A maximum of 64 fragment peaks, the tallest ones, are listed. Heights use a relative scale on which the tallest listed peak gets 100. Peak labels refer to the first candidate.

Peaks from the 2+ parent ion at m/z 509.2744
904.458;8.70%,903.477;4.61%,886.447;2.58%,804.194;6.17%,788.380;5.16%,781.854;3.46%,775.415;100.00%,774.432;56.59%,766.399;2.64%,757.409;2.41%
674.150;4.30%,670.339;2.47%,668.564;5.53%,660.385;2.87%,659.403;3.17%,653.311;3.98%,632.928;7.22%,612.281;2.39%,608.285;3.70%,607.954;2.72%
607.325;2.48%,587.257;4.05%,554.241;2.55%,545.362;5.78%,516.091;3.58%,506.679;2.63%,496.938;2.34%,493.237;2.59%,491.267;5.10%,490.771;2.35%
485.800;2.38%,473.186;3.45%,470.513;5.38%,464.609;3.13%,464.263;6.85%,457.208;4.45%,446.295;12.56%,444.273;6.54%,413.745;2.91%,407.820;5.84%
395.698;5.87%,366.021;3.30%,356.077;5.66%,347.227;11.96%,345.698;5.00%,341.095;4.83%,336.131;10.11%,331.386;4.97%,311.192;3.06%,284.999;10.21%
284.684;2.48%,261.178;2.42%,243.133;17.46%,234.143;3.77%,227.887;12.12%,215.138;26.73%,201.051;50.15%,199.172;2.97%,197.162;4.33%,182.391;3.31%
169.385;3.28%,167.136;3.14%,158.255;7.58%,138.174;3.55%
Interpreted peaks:
ion	m/z
y2+ +SK	234.143
y3+ +L	347.227
y4+ +V	446.295
y5+ +V	545.362
y6+ +N(+0.98)	660.385
y7+ +N(+0.98)	775.415
y8+ +E	904.458
b2+ +LE	243.133
b4+ +N(+0.98)N(+0.98)	473.186
y7-H2O+	757.409
y8-H2O+	886.447
b5-H2O+	554.241
b6-H2O+	653.311
b7-H2O+	766.399
a2+	215.138
Proposed peptides:
- LEN(+0.98)N(+0.98)VVLSK, probability 99%
Mods: deamidation on N3 and deamidation on N4
Elemental formula: C44H76N10O17
Calculated monoisotopic mass: 1016.5390 Da
Precursor mass error: -4.7 ppm
Explained intensity: 39%
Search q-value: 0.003
Observed mass: 1016.534 Da
Residues the ladder does not order: S8-K9

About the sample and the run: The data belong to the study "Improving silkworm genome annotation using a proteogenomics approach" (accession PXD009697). The analysed material came from Bombyx mori. Proteogenomic reannotation of the silkworm genome using about 9.8 million mass spectra pooled from earlier proteomics analyses of many silkworm tissues (silk glands, gonads, head, brain, endocrine glands, hemolymph, fat body, embryo) of domestic silkworm and posterior silk gland of wild silkworm. Spectra were searched to find new genes, splice variants and corrected gene models. Enzyme used for proteolysis: trypsin. For these measurements the instrument was LTQ Orbitrap.